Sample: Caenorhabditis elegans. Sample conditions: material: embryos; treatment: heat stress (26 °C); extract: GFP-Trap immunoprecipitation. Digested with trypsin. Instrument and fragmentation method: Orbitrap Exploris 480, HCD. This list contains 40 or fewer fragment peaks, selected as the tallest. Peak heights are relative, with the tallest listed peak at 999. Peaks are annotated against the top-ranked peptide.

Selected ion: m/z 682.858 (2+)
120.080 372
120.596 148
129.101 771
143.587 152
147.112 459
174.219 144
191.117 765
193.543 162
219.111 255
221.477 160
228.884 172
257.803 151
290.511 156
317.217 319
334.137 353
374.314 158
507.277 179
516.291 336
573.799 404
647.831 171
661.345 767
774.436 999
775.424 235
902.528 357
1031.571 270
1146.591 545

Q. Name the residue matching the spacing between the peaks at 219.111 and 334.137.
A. A gap of 115.026 fits aspartate (D), residue mass 115.027.

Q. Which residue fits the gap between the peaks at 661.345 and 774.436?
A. Difference 113.091, in line with leucine or isoleucine (L/I) (residue mass 113.084).

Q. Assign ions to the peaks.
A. {"y(7)": 774.436, "y(1)-H2O": 129.101, "y(6)": 661.345, "a(2)": 191.117, "y(10)": 1146.591, "y(1)": 147.112, "y(10)²⁺": 573.799, "imm(F)": 120.080, "y(8)": 902.528, "b(3)": 334.137, "y(9)²⁺": 516.291, "y(3)": 317.217, "y(9)": 1031.571, "b(2)": 219.111, "y(9)-H2O²⁺": 507.277}

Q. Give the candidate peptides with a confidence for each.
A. AFDEKLTQDGLK
Estimated probability: 0.99
Not ruled out: nothing close

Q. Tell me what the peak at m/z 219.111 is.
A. m/z 219.111: b(2), the first 2 residues (AF), charge 1+.

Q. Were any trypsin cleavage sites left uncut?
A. 1: after K5.